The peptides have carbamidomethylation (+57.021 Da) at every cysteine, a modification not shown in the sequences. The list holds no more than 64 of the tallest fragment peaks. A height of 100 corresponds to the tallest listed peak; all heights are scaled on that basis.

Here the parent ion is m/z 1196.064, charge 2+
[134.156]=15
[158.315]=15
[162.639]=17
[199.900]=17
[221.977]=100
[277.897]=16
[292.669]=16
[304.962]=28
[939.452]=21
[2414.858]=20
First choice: (pyro)-QSASFGSPVHSEALAPESVSHQR (confidence 0.60)
Precursor neutral mass: 2390.113 Da
Peaks accounted for:
[134.156]=15 ?
[158.315]=15 ?
[162.639]=17 ?
[199.900]=17 ?
[221.977]=100 ?
[277.897]=16 ?
[292.669]=16 ?
[304.962]=28 ?
[939.452]=21 y_8
[2414.858]=20 ?

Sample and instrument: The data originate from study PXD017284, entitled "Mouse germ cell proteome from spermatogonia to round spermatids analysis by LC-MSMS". Sample from Mus musculus. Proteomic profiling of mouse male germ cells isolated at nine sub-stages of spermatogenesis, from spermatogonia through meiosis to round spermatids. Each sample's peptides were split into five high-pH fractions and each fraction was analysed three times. Experimental condition: material: male germ cells; fraction: fraction 2. Enzymatic digestion was performed using trypsin. MS instrument: Q Exactive HF | fragmentation: HCD.